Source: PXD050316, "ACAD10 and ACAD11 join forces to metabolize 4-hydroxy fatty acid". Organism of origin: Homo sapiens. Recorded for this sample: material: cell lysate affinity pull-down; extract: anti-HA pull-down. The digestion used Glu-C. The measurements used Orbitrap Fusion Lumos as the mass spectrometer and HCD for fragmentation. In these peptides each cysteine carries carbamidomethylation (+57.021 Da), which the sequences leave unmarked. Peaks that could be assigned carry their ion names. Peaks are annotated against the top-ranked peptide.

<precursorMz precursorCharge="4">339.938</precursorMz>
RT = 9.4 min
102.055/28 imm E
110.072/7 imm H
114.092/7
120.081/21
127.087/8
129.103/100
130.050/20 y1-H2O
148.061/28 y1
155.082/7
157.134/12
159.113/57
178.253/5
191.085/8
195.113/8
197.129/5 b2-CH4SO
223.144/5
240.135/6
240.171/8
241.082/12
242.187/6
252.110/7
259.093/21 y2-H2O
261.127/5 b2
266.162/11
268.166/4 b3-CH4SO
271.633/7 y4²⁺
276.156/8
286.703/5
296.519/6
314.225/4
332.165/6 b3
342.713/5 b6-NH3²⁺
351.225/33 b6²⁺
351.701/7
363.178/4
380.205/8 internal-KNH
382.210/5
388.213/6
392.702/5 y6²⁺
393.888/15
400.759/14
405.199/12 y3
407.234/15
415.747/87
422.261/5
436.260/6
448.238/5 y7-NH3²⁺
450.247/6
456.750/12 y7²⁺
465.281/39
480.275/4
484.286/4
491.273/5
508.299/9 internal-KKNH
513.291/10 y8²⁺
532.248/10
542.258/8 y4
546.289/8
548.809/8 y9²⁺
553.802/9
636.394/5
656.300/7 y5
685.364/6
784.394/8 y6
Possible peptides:
1) LM(ox)ALKKNHKEE, 0.99
Mods: oxidation on M2; Elemental formula: C58H101N17O18S; Intensity explained: 31%; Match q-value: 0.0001; Protein match: Keratin, type I cytoskeletal 9 (KRT9, P35527); Organism: Homo sapiens; Observed mass: 1355.723 Da